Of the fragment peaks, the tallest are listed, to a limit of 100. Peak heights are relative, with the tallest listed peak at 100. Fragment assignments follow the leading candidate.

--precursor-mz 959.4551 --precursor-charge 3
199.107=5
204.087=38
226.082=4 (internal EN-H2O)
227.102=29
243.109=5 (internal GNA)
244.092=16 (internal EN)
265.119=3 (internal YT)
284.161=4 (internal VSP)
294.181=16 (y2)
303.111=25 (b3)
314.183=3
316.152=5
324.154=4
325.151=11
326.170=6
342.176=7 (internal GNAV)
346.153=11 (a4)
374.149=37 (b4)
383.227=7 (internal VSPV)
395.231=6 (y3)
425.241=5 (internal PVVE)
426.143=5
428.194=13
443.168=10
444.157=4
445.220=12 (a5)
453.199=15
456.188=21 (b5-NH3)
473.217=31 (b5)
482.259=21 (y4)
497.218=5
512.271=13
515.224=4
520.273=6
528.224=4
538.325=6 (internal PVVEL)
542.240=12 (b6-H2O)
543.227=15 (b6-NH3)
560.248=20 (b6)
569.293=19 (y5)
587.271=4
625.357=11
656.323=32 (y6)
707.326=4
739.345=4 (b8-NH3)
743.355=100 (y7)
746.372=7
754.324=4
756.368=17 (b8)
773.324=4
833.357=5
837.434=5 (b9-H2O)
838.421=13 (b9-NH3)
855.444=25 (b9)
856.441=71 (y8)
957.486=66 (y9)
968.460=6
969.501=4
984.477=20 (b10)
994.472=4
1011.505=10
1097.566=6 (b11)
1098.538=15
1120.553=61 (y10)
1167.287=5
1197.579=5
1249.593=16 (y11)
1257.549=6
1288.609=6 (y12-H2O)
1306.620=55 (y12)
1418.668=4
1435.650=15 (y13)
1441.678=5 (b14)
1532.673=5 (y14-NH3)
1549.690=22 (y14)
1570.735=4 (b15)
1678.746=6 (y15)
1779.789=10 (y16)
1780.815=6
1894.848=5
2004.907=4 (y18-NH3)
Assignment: MGNAVSPVVELTENEGEYTLSSSSTFK
Confidence: 99%
Runners-up: -
Intensity explained: 75% | Cleavages seen: 22 of 26 | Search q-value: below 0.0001 | Organism: Nezara viridula | Precursor neutral mass: 2875.343 Da | Order taken from the database: M1-N3, P7-V8, F26-K27

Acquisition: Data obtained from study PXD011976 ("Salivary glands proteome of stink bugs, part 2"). The biological material was derived from Nezara viridula. Sample conditions: material: salivary glands; sex and stage: mature female; extract: soluble protein extract, trypsin digest. Digestion of the proteins employed trypsin. Instrument: Q Exactive Plus.